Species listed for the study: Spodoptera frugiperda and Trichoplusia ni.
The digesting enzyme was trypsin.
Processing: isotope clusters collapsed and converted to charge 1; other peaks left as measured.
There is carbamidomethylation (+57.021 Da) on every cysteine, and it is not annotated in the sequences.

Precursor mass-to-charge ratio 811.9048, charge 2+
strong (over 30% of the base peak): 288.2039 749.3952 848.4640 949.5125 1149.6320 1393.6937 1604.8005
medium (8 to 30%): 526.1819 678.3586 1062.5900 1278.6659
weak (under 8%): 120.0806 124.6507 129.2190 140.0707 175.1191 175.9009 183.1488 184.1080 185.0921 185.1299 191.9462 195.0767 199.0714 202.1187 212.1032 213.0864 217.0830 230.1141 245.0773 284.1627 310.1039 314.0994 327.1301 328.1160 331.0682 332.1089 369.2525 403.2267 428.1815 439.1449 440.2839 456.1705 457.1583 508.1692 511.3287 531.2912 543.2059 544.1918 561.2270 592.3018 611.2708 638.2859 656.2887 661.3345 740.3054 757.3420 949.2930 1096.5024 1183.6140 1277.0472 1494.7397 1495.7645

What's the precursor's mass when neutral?
From (m/z − 1.00728) × 2 we get 1621.795 Da.

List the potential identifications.
1. QTDESITVAFQDLR: 99%

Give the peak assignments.
120.0806  imm(F)
175.1191  y1
199.0714  int TD-H2O
202.1187  a2
212.1032  b2-H2O
213.0864  b2-NH3
217.0830  int TD
230.1141  b2
245.0773  int DE
288.2039  y2
314.0994  int DES-H2O
327.1301  b3-H2O
328.1160  b3-NH3
332.1089  int DES
403.2267  y3
456.1705  b4-H2O
457.1583  b4-NH3
531.2912  y4
543.2059  b5-H2O
544.1918  b5-NH3
656.2887  b6-H2O
661.3345  y5-NH3
678.3586  y5
749.3952  y6
757.3420  b7-H2O
848.4640  y7
949.5125  y8
1062.5900  y9
1149.6320  y10
1278.6659  y11
1393.6937  y12
1494.7397  y13

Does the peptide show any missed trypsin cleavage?
There are none.

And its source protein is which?
Vacuolar protein-sorting-associated protein 36 (LOC113508447, A0A7E5X299, Trichoplusia ni), residues 184 to 197.

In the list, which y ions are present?
y1, y2, y3, y4, y5, y6, y7, y8, y9, y10, y11, y12 and y13.